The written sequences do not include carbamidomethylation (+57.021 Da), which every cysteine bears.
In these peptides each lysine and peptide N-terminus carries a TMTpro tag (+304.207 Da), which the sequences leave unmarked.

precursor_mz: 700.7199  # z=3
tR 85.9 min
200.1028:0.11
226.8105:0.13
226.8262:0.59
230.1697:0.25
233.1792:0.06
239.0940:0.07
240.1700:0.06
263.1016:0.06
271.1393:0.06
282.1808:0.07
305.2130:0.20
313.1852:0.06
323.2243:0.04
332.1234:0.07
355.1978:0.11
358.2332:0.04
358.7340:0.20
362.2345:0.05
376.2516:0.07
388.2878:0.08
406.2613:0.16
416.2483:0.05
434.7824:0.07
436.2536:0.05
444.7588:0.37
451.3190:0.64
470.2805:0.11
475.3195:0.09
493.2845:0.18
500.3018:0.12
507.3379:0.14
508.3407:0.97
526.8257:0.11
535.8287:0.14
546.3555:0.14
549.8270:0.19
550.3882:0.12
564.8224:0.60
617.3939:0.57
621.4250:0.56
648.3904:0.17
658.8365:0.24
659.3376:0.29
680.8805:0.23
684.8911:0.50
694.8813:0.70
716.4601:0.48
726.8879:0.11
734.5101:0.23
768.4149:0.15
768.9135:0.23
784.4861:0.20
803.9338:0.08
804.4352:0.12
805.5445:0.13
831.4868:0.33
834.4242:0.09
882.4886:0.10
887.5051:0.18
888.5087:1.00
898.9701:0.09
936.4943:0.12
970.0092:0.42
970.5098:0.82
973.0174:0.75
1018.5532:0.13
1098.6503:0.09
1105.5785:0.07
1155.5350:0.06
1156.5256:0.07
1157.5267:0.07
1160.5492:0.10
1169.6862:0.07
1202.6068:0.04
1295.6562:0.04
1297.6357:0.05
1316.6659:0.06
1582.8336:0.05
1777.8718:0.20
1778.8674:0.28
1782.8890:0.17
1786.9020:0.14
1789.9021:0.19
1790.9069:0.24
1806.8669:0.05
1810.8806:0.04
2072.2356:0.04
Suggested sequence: TIESFLSPDAYVK with a sodium ion in place of a proton (+21.982 Da) (unlocalised) (0.40); or anything else (0.60)
Interpreted peaks: [(451.3190, "y1"), (550.3882, "y2"), (784.4861, "y4"), (1018.5532, "y6"), (1105.5785, "y7"), (726.8879, "y10 2+"), (406.2613, "b1"), (648.3904, "b3"), (882.4886, "b5"), (1316.6659, "b9"), (305.2130, "whole tag")]

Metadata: The proteins were cleaved with trypsin. Analysis was carried out on Orbitrap Fusion Lumos.